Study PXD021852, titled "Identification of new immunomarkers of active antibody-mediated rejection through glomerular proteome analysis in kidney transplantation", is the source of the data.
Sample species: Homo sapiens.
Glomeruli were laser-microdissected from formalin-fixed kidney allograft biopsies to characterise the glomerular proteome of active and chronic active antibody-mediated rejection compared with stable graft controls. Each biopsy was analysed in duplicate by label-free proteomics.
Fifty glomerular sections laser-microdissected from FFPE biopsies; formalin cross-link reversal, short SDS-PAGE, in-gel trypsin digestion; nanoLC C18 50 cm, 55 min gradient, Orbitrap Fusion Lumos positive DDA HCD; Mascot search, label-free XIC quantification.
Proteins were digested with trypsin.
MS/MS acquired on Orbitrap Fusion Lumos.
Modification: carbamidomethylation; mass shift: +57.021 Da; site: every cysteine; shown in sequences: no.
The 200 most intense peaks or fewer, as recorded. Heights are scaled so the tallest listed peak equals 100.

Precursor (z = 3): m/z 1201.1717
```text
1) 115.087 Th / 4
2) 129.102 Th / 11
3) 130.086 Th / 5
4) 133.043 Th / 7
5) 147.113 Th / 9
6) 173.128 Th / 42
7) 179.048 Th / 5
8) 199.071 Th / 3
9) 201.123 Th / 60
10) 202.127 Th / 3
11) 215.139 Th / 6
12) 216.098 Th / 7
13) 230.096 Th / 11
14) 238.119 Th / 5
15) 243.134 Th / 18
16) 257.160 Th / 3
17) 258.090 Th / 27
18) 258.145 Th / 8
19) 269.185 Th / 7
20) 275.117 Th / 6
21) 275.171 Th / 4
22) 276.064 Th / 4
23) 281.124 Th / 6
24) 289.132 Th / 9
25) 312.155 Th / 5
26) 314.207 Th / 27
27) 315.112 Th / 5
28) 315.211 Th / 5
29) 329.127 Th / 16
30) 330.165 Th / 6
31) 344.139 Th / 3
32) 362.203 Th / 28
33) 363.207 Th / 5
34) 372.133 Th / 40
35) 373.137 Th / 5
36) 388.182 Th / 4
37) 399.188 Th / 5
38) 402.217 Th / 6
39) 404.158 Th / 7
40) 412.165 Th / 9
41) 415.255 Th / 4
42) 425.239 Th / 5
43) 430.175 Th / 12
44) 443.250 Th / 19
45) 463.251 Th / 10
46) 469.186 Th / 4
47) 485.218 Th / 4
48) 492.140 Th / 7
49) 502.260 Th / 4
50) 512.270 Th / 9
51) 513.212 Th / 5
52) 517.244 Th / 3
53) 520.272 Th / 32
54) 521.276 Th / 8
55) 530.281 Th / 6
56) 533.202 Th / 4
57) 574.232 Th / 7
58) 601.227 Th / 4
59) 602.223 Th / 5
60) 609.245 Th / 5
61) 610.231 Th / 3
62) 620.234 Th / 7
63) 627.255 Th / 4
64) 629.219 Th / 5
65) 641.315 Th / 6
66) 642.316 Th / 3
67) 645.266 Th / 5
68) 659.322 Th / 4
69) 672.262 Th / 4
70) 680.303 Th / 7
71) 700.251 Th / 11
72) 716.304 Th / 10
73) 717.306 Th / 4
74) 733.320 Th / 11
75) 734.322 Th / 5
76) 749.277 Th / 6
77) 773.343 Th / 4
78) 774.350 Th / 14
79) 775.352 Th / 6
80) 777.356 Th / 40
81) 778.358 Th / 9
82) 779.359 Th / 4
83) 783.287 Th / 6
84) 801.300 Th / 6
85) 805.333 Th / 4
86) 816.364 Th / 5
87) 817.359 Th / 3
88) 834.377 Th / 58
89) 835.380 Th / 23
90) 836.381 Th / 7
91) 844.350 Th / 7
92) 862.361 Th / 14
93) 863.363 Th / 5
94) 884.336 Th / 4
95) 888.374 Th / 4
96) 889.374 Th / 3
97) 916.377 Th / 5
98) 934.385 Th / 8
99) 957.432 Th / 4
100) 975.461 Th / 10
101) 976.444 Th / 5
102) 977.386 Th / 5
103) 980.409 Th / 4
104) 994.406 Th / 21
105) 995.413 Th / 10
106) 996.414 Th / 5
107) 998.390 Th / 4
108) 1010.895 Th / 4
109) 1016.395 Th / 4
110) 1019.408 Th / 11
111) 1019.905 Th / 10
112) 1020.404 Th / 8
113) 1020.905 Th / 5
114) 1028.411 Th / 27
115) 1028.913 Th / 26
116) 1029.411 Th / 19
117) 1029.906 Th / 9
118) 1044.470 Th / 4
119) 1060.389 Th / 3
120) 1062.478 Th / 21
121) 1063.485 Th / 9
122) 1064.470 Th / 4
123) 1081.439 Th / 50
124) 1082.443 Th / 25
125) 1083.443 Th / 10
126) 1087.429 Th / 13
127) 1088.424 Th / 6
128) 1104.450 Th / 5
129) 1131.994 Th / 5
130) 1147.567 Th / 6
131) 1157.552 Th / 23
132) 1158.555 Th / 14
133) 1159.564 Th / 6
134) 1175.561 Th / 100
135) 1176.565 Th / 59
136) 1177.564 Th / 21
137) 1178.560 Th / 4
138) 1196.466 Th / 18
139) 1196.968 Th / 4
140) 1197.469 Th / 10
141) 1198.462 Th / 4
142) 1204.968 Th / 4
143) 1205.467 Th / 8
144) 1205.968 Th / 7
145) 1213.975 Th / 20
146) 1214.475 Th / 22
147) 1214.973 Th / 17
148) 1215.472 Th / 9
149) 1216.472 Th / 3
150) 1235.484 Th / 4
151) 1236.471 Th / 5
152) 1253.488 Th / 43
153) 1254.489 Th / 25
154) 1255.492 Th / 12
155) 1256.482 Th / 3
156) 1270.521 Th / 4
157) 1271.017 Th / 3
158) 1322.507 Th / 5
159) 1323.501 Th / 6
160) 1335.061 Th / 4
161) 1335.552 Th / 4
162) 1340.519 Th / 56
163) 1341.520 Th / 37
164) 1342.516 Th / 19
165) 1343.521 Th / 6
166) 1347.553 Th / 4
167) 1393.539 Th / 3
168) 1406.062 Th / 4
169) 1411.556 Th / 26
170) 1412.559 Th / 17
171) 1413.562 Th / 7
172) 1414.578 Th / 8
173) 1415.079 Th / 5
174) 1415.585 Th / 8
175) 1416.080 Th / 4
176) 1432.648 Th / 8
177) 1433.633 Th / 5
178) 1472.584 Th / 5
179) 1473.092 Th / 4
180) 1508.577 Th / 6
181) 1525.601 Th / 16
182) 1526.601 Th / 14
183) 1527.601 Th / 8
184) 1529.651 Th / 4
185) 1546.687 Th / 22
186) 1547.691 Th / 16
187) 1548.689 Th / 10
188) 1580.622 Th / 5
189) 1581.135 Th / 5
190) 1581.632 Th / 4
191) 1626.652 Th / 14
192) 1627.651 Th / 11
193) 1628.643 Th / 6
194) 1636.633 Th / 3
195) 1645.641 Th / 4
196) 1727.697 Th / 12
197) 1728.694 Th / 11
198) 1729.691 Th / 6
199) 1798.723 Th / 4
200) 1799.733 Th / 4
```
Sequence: SLLESEDCKLPCNPCATTNASGN(deam)SCGPCGTSQK
ID confidence: 0.99
PTMs: deamidation on N23
Calculated mass: 3600.4895 Da
Source protein: Keratin, type I cuticular Ha4 (KRT34, O76011)
Precursor neutral mass: 3600.493 Da
Residues whose order the peaks leave open: S1-L2, P11-C12, P14-C15
Fragment matches:
ion	m/z
y1-H2O	129.10
y1-NH3	130.09
Imm-C(cam)	133.04
y1	147.11
a2	173.13
b2	201.12
b2 13C	202.13
LE-CO internal	215.14
TN internal	216.10
PC-CO internal	230.10
LE internal	243.13
y2-H2O	257.16
PC internal	258.09
y2-NH3	258.15
y2	275.17
DC internal	276.06
CK internal	289.13
LES-H2O internal	312.16
b3	314.21
CGP internal	315.11
b3 13C	315.21
PCA internal	329.13
LES internal	330.17
y3	362.20
y3 13C	363.21
PCN internal	372.13
PCN internal 13C	373.14
ATTN internal	388.18
CKL internal	402.22
DCK internal	404.16
a4	415.26
b4-H2O	425.24
PCAT internal	430.18
b4	443.25
y4	463.25
PCNP internal	469.19
LPCN internal	485.22
SEDC internal	492.14
y5-H2O	502.26
b5-H2O	512.27
DCKL internal	517.24
y5	520.27
y5 13C	521.28
b5	530.28
EDCK internal	533.20
PCNPC internal	629.22
b6-H2O	641.32
b6-H2O 13C	642.32
PCATTN internal	645.27
b6	659.32
y6	680.30
PCNPCA internal	700.25
b7	774.35
b7 13C	775.35
y7	777.36
y7 13C	778.36
y7 13C2	779.36
y8-H2O	816.36
y8	834.38
y8 13C	835.38
y8 13C2	836.38
b8-H2O	916.38
b8	934.39
y9-NH3	977.39
y9	994.41
y9 13C	995.41
y9 13C2	996.41
y20-H2O(2+)	1019.41
y20-H2O(2+) 13C	1019.91
y20-H2O(2+) 13C2	1020.40
y20-H2O(2+) 13C3	1020.91
y20(2+)	1028.41
y20(2+) 13C	1028.91
y20(2+) 13C2	1029.41
y20(2+) 13C3	1029.91
b9-H2O	1044.47
b9	1062.48
b9 13C	1063.49
y10	1081.44
y10 13C	1082.44
y10 13C2	1083.44
a10	1147.57
b10-H2O	1157.55
b10-H2O 13C	1158.56
b10-H2O 13C2	1159.56
b10	1175.56
b10 13C	1176.57
b10 13C2	1177.56
b10 13C3	1178.56
y11	1196.47
y11 13C	1197.47
y11 13C2	1198.46
y23-H2O(2+)	1204.97
y23-NH3(2+)	1205.47
y23-NH3(2+) 13C	1205.97
y23(2+)	1213.98
y23(2+) 13C	1214.48
y23(2+) 13C2	1214.97
y23(2+) 13C3	1215.47
y12-H2O	1235.48
y12-NH3	1236.47
y12	1253.49
y12 13C	1254.49
y12 13C2	1255.49
y24(2+)	1270.52
y24(2+) 13C	1271.02
y13-H2O	1322.51
y13-NH3	1323.50
y13	1340.52
y13 13C	1341.52
y13 13C2	1342.52
y13 13C3	1343.52
y14-H2O	1393.54
y26-NH3(2+)	1406.06
y14	1411.56
y14 13C	1412.56
y14 13C2	1413.56
y26(2+)	1414.58
y26(2+) 13C	1415.08
y26(2+) 13C2	1415.59
y26(2+) 13C3	1416.08
b12	1432.65
y15-NH3	1508.58
y15	1525.60
y15 13C	1526.60
y15 13C2	1527.60
b13-NH3	1529.65
b13	1546.69
b13 13C	1547.69
b13 13C2	1548.69
y16	1626.65
y16 13C	1627.65
y16 13C2	1628.64
y17	1727.70
y17 13C	1728.69
y17 13C2	1729.69
y18	1798.72
y18 13C	1799.73